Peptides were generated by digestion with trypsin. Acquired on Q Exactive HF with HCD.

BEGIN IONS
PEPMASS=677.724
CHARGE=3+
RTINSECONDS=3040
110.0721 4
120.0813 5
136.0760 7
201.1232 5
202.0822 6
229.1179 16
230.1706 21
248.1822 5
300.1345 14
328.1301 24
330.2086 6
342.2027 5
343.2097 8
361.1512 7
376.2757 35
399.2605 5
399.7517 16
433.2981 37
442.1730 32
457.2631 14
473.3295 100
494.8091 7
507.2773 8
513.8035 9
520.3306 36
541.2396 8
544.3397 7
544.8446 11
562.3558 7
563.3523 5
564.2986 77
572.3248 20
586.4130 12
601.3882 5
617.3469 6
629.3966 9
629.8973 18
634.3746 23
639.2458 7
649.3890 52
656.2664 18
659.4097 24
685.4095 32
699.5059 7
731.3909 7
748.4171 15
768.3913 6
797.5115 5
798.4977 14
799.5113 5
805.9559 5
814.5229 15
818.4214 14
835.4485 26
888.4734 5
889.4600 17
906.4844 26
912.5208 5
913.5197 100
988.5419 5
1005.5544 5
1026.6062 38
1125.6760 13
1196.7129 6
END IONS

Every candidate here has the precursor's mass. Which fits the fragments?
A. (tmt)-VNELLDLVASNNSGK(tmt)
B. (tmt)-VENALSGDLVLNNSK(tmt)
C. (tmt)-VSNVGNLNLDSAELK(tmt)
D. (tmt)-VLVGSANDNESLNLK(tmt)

A.

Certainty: secure, 99%
Identified fragments:
y1+ +K(tmt)	376.2757
y2+ +G	433.2981
y3+ +S	520.3306
y4+ +N	634.3746
y5+ +N	748.4171
y6+ +S	835.4485
y7+ +A	906.4844
y8+ +V	1005.5544
b3+ +(tmt)-VNE	572.3248
b4+ +L	685.4095
b5+ +L	798.4977
b6+ +D	913.5197
b7+ +L	1026.6062
b8+ +V	1125.6760
b9+ +A	1196.7129
y5-NH3+	731.3909
y6-NH3+	818.4214
y7-H2O+	888.4734
y7-NH3+	889.4600
internal LD-CO	201.1232
internal SN	202.0822
internal LD	229.1179
internal LLD	342.2027
cleaved tag	230.1706